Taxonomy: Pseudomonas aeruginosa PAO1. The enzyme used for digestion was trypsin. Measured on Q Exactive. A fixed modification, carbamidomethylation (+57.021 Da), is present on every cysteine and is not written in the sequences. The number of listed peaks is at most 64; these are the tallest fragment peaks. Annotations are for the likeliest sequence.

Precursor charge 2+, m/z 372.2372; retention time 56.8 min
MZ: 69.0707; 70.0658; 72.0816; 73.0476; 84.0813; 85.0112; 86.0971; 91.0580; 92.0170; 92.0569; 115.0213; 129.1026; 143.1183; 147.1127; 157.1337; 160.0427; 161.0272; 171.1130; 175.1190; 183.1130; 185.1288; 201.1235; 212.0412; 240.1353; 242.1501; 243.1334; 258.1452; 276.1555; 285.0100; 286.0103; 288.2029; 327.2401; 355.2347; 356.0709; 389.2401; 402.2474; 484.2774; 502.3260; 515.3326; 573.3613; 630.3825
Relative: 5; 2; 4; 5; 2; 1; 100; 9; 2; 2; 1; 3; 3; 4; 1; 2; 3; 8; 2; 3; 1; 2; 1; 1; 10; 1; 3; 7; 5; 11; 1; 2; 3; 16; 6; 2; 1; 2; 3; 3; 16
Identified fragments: immonium K-NH3 (84.0813) | immonium L/I (86.0971) | y1-H2O (129.1026) | a2 (143.1183) | y1 (147.1127) | internal AL-CO (157.1337) | b2 (171.1130) | internal AL (185.1288) | b3 (242.1501) | internal LE (243.1334) | y2-H2O (258.1452) | y2 (276.1555) | a4 (327.2401) | b4 (355.2347) | y3 (389.2401) | y4 (502.3260) | y5 (573.3613) | y6 (630.3825)
Possible identities: {"IGALLEK": 0.90, "LGAIIEK": 0.10}
I/L variants: identical fragment masses.
Mods: none | Mass error: +1.3 ppm | Share of listed intensity explained: 67% | Cleavages seen: 6 of 6 | Order taken from the database: none